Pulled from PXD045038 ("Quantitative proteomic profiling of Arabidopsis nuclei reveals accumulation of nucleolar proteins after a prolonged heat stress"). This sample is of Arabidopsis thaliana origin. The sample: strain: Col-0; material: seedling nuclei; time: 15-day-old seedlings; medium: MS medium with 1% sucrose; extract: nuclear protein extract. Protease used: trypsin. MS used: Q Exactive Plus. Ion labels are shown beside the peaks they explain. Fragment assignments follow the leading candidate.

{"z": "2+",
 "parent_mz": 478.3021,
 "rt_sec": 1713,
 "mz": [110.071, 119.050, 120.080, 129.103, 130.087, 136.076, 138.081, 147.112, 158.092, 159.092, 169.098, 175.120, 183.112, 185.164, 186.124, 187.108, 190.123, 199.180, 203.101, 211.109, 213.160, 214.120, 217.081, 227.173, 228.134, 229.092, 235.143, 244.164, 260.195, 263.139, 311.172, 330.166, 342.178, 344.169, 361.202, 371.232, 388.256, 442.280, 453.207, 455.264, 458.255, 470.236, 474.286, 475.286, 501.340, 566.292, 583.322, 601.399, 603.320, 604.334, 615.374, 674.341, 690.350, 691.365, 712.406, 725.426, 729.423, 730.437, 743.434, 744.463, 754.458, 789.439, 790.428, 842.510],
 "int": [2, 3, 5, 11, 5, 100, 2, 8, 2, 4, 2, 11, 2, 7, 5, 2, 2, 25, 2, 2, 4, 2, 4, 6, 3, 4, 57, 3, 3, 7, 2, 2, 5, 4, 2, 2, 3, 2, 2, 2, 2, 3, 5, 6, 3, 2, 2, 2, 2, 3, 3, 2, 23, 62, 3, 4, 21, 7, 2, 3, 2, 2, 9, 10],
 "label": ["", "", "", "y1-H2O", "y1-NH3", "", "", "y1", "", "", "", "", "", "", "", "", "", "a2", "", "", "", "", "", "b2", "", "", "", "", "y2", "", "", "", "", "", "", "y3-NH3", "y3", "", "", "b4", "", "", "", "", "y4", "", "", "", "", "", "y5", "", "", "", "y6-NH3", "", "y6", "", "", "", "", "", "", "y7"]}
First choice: ILNNLQLK
Reliability: almost certain
Modifications: none
Elemental formula: C43H78N12O12
Calculated mass: 954.5862 Da
Intensity explained: 21%
Cleavages seen: 7 of 7
Organism: Arabidopsis thaliana
Measured neutral mass: 954.590 Da